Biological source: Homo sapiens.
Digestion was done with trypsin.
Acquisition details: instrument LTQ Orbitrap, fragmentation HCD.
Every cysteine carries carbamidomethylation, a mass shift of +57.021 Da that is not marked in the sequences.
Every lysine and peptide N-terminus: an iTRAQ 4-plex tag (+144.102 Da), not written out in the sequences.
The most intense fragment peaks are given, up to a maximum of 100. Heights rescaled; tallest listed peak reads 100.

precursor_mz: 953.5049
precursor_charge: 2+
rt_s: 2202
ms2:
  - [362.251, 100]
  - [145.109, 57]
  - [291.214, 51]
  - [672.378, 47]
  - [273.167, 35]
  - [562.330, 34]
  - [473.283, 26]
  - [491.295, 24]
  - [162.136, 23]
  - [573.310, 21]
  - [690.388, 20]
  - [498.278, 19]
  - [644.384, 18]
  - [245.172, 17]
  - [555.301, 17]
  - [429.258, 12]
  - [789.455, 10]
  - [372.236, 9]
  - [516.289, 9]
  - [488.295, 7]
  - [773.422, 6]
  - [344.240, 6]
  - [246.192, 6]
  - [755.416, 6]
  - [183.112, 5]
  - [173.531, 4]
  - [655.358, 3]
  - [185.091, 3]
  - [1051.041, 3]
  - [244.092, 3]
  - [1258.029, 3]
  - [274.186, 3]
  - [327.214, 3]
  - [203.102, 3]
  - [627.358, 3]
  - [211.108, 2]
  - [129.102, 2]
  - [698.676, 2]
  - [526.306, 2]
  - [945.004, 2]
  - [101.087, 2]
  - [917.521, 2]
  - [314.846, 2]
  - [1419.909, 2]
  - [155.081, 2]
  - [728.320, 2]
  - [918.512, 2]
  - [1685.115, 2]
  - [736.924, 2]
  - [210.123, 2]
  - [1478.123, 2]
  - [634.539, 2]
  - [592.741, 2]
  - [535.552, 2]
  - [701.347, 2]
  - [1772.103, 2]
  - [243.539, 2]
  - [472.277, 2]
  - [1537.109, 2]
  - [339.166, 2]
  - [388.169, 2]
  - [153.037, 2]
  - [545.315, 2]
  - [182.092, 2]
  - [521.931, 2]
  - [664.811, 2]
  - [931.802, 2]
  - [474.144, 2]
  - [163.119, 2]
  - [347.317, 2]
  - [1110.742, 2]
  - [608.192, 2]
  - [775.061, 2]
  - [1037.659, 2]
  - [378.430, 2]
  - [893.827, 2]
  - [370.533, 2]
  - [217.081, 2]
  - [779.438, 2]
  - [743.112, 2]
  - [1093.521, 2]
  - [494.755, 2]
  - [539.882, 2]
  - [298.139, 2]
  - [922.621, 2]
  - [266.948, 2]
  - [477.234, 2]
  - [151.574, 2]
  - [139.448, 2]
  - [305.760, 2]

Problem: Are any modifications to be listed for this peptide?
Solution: No, there is none to report.

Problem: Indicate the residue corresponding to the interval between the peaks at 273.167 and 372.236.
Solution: The residue mass of valine (V) is 99.068, which matches the gap of 99.069.

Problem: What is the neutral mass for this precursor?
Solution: It comes to 1904.995 Da, via (m/z − 1.00728) × 2.

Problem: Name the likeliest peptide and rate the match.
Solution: QVGSGVTTDQVQAEAK [99%]

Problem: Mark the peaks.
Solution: [(145.109, "tag ion"), (185.091, "internal-TT-H2O"), (203.102, "internal-TT"), (217.081, "internal-TD"), (244.092, "internal-DQ"), (245.172, "a1"), (273.167, "b1"), (274.186, "y1-NH3"), (291.214, "y1"), (344.240, "a2"), (362.251, "y2"), (372.236, "b2"), (429.258, "b3"), (473.283, "y3-H2O"), (488.295, "a4"), (491.295, "y3"), (498.278, "b4-H2O"), (516.289, "b4"), (545.315, "a5"), (555.301, "b5-H2O"), (562.330, "y4"), (573.310, "b5"), (644.384, "a6"), (672.378, "b6"), (690.388, "y5"), (755.416, "b7-H2O"), (773.422, "b7"), (789.455, "y6"), (917.521, "y7")]

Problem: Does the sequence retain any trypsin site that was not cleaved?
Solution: No missed cleavages.

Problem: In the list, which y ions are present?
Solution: y1, y2, y3, y4, y5, y6 and y7.